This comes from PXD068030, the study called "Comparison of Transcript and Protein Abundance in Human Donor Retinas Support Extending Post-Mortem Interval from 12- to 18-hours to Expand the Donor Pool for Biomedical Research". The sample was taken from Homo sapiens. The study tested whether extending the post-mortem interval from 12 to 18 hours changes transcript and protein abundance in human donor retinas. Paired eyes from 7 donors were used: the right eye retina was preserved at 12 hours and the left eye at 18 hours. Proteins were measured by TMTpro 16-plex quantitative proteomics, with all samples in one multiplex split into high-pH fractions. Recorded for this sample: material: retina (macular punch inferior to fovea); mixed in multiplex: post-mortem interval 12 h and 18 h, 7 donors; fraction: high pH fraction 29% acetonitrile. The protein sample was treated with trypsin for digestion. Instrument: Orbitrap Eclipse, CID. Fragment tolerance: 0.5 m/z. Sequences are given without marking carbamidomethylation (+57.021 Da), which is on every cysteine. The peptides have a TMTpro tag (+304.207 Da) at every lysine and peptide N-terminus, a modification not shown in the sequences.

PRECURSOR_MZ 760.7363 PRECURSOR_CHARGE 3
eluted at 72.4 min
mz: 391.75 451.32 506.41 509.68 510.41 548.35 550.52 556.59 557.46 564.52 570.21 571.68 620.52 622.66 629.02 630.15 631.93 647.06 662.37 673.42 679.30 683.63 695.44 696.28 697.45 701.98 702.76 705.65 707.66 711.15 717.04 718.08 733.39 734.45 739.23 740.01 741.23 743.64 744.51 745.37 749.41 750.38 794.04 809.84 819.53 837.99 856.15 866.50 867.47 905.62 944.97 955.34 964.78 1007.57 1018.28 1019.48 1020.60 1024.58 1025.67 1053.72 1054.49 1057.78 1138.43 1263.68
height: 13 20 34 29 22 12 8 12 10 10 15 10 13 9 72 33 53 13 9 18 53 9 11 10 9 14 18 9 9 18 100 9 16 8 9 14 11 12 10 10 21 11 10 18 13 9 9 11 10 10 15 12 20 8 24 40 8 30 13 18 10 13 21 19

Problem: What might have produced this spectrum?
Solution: QHIVNDMNPGNLHLFIN, almost certain

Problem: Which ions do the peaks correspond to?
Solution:
1024.58  y9
1138.43  y10
856.15  y15^2
570.21  b2
391.75  b4^2
629.02  b8^2
819.53  b12^2
1018.28  b15^2
679.30  b15^3
717.04  b16^3
506.41  y4 or b6^2
1025.67  y9 iso1